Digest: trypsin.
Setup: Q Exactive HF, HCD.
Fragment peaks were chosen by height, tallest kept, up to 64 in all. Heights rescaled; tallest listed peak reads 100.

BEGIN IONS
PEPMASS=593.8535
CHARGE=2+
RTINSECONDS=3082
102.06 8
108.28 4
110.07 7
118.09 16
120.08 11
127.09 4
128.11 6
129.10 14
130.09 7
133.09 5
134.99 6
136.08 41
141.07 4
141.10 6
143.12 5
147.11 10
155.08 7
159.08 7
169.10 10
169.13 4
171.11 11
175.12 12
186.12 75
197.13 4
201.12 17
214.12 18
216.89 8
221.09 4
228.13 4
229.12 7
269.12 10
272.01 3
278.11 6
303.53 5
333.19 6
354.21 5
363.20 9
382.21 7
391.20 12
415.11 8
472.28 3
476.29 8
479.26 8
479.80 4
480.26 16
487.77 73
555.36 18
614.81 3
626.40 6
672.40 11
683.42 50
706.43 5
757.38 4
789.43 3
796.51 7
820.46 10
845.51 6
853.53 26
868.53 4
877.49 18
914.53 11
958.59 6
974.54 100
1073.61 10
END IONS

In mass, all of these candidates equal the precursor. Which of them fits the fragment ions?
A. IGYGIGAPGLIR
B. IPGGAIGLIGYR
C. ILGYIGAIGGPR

Candidate A.

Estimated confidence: very high, 99%
Fragment annotation: y7 683.42, Imm-Y 136.08, y9 853.53, y5 555.36, y1 175.12, b4 391.20, b2 171.11, y11 1073.61, a4 363.20, y8 796.51, y6 626.40, int GYG 278.11, a2 143.12, int GIG 228.13